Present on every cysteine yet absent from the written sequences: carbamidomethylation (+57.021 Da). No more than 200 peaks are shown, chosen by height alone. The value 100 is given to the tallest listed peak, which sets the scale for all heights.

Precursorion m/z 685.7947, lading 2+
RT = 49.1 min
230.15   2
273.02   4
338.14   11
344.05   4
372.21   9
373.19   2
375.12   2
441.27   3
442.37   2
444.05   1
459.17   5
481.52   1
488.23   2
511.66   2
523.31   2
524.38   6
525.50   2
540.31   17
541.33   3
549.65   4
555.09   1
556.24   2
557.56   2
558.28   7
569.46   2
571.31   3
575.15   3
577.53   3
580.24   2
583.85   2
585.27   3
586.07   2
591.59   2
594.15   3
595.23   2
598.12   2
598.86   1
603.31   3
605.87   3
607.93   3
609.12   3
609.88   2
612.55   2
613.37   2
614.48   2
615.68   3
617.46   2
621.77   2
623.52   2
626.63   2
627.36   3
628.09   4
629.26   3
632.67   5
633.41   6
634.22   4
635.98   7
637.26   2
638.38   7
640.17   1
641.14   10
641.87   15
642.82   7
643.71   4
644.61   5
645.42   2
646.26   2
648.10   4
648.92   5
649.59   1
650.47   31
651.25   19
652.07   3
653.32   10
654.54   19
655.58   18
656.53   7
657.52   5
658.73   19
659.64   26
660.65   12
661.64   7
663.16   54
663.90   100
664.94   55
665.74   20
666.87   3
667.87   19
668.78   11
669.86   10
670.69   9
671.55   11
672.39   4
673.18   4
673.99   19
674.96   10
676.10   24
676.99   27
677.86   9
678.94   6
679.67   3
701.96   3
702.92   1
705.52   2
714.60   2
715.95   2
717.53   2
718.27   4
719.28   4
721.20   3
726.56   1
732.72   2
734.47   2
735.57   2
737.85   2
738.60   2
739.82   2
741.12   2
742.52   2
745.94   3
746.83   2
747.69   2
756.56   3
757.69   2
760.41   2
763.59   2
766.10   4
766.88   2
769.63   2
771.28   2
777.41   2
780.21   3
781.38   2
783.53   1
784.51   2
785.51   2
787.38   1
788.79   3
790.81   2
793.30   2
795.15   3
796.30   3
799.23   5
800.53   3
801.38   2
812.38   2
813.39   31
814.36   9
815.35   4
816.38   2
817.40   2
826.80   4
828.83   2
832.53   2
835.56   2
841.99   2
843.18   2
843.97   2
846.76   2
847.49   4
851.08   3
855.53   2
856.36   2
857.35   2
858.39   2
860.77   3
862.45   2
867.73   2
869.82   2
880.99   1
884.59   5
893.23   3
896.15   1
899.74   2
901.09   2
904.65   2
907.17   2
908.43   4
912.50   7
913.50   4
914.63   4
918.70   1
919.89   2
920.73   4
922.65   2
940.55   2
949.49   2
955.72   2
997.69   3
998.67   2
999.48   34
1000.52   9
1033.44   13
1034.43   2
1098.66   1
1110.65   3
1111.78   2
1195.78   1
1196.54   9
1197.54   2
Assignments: -
Rank 1: no reliable match

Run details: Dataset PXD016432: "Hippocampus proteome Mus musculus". Source species: Mus musculus. Digestion protease: trypsin. The spectra come from Orbitrap Fusion ETD, and fragmentation was by CID. The fragment scans are low resolution (about ±0.5 m/z).